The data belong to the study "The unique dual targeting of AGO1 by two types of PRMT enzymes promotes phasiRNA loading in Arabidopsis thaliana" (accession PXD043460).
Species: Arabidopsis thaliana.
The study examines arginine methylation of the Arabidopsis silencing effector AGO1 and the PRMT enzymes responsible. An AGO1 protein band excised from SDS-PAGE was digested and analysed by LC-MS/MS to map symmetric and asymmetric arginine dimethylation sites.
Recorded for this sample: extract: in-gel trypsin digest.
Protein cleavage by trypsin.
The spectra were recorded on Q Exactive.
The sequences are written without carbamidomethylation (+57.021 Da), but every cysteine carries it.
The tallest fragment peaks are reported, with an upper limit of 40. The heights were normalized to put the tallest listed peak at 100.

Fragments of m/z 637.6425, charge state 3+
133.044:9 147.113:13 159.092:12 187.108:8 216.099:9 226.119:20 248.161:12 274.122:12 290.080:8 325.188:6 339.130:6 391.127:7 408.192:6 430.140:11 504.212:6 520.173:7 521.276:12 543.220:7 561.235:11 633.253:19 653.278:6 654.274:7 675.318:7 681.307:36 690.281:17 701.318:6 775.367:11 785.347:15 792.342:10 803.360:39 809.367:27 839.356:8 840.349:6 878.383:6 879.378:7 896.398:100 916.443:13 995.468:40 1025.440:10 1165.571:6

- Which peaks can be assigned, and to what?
  147.113 -> y1 | 248.161 -> y2 | 521.276 -> y4 | 681.307 -> y5 | 809.367 -> y6 | 896.398 -> y7 | 995.468 -> y8 | 1165.571 -> y10 | 274.122 -> b2 | 504.212 -> b4 | 633.253 -> b5 | 803.360 -> b7 | 916.443 -> b8 | 792.342 -> y6-NH3 | 878.383 -> y7-H2O | 879.378 -> y7-NH3 | 785.347 -> b7-H2O | 775.367 -> a7 | 187.108 -> int. VS | 216.099 -> int. SQ | 290.080 -> int. CE | 391.127 -> int. CET | 520.173 -> int. CETE | 133.044 -> immonium C(cam)

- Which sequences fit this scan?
  ICETELGIVSQCCLTK - good

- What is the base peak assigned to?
  The signal at m/z 896.398 is annotated y7: the last 7 residues (SQCCLTK), charge 1+.

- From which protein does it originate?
  Protein argonaute 1 (AGO1, O04379), residues 695 to 710; the same sequence is also encoded elsewhere (other genes: 2).